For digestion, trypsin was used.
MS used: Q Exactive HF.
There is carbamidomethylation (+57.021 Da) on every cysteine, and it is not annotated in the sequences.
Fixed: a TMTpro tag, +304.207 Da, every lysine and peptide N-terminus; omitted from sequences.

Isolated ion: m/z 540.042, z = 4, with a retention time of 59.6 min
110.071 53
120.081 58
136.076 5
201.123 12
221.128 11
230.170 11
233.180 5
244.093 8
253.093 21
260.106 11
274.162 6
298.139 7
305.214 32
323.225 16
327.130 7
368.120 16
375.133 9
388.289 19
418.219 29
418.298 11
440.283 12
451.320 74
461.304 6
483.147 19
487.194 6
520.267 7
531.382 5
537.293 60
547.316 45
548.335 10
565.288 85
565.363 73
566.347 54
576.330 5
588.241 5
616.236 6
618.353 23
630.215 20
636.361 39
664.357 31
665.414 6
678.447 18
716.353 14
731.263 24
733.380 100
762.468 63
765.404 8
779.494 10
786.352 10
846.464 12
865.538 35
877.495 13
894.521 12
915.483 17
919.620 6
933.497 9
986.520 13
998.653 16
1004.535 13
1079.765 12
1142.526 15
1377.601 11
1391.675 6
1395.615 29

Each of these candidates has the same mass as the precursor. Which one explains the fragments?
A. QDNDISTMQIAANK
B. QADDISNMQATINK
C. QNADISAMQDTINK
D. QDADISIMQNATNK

C: QNADISAMQDTINK. Per candidate, the matched b and y ions number 2 for A, 4 for B, 11 for C and 2 for D.

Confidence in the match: high, 99%
Peak identities: 305.214: tag ion | 375.133: MQD internal | 451.320: y1 | 547.316: b2 | 548.335: y2-NH3 | 565.363: y2 | 618.353: b3 | 678.447: y3 | 716.353: b4-NH3 | 733.380: b4 | 762.468: y4-NH3 | 779.494: y4 | 846.464: b5 | 877.495: y5-NH3 | 894.521: y5 | 915.483: b6-H2O | 933.497: b6 | 986.520: b7-H2O | 1004.535: b7